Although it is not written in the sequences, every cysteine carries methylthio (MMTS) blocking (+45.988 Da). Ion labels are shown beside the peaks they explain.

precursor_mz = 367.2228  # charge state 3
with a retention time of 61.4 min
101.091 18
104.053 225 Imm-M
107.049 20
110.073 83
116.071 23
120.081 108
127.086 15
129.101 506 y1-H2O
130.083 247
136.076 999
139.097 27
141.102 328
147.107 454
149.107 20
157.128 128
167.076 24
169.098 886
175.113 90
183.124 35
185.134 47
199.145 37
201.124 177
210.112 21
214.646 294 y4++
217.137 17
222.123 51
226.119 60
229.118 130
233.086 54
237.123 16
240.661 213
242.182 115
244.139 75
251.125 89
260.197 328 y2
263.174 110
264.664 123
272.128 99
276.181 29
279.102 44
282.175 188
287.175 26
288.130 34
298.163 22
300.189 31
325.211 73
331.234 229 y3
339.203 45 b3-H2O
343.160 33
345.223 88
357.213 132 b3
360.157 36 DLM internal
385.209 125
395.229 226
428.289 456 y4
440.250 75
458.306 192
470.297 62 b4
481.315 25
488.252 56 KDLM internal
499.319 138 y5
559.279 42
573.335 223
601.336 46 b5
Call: LKDLMAPAIK, probability 99%
Elemental formula: C50H90N12O13S; Theoretical neutral mass: 1098.6471 Da; Observed mass: 1098.647 Da

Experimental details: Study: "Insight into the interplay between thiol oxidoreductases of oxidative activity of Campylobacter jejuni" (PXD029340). The analysed material came from Campylobacter jejuni subsp. jejuni 81116. Conditions of this sample: strain: 81116; genome: CP000814; material: cells; extract: periplasmic proteins (osmotic shock, TCA precipitation); medium: BHI with 5% fetal bovine serum; time: 16-18 h; setting: microaerobic, 37 °C. The peptides result from digestion with trypsin. Measurements were performed with Q Exactive as the instrument.